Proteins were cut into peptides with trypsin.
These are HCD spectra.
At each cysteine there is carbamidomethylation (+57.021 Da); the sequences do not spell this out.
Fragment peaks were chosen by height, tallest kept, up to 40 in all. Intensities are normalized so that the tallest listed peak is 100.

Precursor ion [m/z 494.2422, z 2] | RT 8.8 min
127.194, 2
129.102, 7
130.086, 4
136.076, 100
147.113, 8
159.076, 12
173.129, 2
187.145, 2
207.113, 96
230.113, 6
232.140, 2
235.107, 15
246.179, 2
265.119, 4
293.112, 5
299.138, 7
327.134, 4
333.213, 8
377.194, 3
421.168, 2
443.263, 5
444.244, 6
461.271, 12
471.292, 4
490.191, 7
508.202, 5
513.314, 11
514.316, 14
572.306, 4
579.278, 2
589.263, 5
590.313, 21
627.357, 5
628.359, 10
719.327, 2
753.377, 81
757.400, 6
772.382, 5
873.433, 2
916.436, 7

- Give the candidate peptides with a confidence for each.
  AYYEQSVK (prob. 0.99)

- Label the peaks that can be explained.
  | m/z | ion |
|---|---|
| 129.10 | y1-H2O |
| 130.09 | y1-NH3 |
| 136.08 | imm Y |
| 147.11 | y1 |
| 207.11 | a2 |
| 235.11 | b2 |
| 246.18 | y2 |
| 265.12 | YE-CO internal |
| 293.11 | YE internal |
| 299.14 | YY-CO internal |
| 327.13 | YY internal |
| 333.21 | y3 |
| 377.19 | y6^2 |
| 421.17 | YEQ internal |
| 443.26 | y4-H2O |
| 444.24 | y4-NH3 |
| 461.27 | y4 |
| 508.20 | YEQS internal |
| 572.31 | y5-H2O |
| 590.31 | y5 |
| 753.38 | y6 |
| 916.44 | y7 |

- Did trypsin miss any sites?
  Missed cleavages: none.

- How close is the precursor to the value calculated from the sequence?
  Since the calculated m/z is 494.2427, the error works out to -1.1 ppm.

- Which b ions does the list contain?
  b2.